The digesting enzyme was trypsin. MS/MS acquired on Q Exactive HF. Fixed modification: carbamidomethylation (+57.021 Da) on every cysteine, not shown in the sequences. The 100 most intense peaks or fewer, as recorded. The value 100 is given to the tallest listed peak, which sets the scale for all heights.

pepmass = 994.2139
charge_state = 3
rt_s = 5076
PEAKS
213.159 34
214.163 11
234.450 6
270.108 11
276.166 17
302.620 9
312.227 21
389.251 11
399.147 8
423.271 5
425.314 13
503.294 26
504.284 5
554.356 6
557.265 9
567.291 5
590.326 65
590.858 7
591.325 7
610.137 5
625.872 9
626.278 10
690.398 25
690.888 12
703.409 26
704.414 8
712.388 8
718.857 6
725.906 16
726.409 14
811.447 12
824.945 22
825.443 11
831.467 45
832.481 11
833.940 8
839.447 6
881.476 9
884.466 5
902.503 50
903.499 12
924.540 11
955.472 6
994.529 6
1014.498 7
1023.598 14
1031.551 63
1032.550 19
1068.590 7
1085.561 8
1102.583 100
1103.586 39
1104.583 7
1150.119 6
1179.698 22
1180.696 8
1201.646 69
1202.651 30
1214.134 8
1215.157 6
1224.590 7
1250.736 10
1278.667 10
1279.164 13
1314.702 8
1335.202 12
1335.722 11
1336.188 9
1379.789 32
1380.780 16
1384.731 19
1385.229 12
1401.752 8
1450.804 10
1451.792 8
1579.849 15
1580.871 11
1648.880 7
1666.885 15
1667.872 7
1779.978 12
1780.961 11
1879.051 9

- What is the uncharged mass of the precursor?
  It comes to 2979.620 Da, via (m/z − 1.00728) × 3.

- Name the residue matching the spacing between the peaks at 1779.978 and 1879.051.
  The observed gap, 99.073, agrees with the residue mass of valine (V), 99.068.

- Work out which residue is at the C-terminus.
  It is arginine (R).

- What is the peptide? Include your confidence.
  {"IVVLEQELVRAEAESLVAEAQLSNITR": "99%"}

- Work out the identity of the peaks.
    213.159 b2+
  214.163 b2+ M+1
  276.166 y2+
  312.227 b3+
  389.251 y3+
  425.314 b4+
  503.294 y4+
  554.356 b5+
  590.326 y5+
  591.325 y5+ M+1
  625.872 b11++
  690.398 b12++
  703.409 y6+
  704.414 y6+ M+1
  725.906 b13++
  726.409 b13++ M+1
  811.447 b7+
  824.945 b15-H2O++
  825.443 b15-H2O++ M+1
  831.467 y7+
  833.940 b15++
  881.476 b16-H2O++
  902.503 y8+
  903.499 y8+ M+1
  924.540 b8+
  1014.498 y9-NH3+
  1023.598 b9+
  1031.551 y9+
  1032.550 y9+ M+1
  1085.561 y10-NH3+
  1102.583 y10+
  1103.586 y10+ M+1
  1104.583 y10+ M+2
  1150.119 y21++
  1179.698 b10+
  1180.696 b10+ M+1
  1201.646 y11+
  1202.651 y11+ M+1
  1214.134 y22++
  1250.736 b11+
  1278.667 y23++
  1279.164 y23++ M+1
  1335.202 y24++
  1379.789 b12+
  1384.731 y25++
  1385.229 y25++ M+1
  1401.752 y13+
  1450.804 b13+
  1579.849 b14+
  1648.880 b15-H2O+
  1666.885 b15+
  1779.978 b16+
  1879.051 b17+

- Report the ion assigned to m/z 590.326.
  m/z 590.326 is due to y5+, that is, the last 5 residues (SNITR), charge 1+.

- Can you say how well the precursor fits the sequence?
  m/z calculated: 994.2153. Resulting error: -1.4 ppm.

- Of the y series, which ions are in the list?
  y2, y3, y4, y5, y6, y7, y8, y9, y10, y11, y13, y21, y22, y23, y24 and y25.

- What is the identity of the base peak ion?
  m/z 1102.583 corresponds to y10+, i.e. the last 10 residues (AEAQLSNITR), charge 1+.